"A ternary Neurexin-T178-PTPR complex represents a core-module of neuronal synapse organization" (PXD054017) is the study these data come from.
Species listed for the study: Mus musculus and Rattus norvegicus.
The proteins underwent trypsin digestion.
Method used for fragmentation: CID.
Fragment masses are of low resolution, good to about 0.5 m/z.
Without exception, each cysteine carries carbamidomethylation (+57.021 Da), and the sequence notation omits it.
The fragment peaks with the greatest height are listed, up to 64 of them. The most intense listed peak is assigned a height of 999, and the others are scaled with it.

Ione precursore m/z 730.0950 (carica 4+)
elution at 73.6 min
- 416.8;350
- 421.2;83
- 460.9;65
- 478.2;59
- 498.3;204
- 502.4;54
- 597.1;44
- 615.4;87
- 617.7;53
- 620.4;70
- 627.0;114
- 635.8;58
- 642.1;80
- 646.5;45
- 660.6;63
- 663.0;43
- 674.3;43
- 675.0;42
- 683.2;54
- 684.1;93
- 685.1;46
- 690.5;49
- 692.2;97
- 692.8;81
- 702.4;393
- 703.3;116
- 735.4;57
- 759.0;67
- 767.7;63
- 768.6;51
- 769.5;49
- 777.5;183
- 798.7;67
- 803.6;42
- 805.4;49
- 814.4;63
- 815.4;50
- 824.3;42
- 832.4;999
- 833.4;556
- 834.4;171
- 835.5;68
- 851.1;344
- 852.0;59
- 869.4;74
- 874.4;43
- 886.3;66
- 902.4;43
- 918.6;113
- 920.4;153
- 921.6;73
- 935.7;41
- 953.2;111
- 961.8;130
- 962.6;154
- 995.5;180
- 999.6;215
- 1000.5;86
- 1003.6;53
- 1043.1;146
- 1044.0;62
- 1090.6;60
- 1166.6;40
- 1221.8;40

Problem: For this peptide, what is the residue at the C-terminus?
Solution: Arginine (R).

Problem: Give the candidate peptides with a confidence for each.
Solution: FLCPAIMSPSLFGLMQEYPDEQTSR (confidence 99%)

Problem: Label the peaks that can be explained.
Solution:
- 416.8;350 [y7^2]
- 421.2;83 [b3]
- 460.9;65 [none]
- 478.2;59 [none]
- 498.3;204 [y8^2]
- 502.4;54 [none]
- 597.1;44 [none]
- 615.4;87 [none]
- 617.7;53 [none]
- 620.4;70 [y5]
- 627.0;114 [y10^2]
- 635.8;58 [none]
- 642.1;80 [none]
- 646.5;45 [none]
- 660.6;63 [none]
- 663.0;43 [none]
- 674.3;43 [none]
- 675.0;42 [none]
- 683.2;54 [none]
- 684.1;93 [none]
- 685.1;46 [none]
- 690.5;49 [none]
- 692.2;97 [y11^2]
- 692.8;81 [none]
- 702.4;393 [b6]
- 703.3;116 [b6 M+1]
- 735.4;57 [y6]
- 759.0;67 [none]
- 767.7;63 [none]
- 768.6;51 [none]
- 769.5;49 [none]
- 777.5;183 [y13^2]
- 798.7;67 [none]
- 803.6;42 [none]
- 805.4;49 [a7]
- 814.4;63 [y7-H2O]
- 815.4;50 [none]
- 824.3;42 [none]
- 832.4;999 [y7]
- 833.4;556 [none]
- 834.4;171 [none]
- 835.5;68 [none]
- 851.1;344 [y14^2]
- 852.0;59 [none]
- 869.4;74 [none]
- 874.4;43 [none]
- 886.3;66 [none]
- 902.4;43 [b8-H2O]
- 918.6;113 [none]
- 920.4;153 [b8]
- 921.6;73 [none]
- 935.7;41 [none]
- 953.2;111 [b17-H2O^2]
- 961.8;130 [none]
- 962.6;154 [none]
- 995.5;180 [y8]
- 999.6;215 [y17^2]
- 1000.5;86 [none]
- 1003.6;53 [none]
- 1043.1;146 [y18^2]
- 1044.0;62 [none]
- 1090.6;60 [none]
- 1166.6;40 [none]
- 1221.8;40 [none]

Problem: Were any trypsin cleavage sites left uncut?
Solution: No.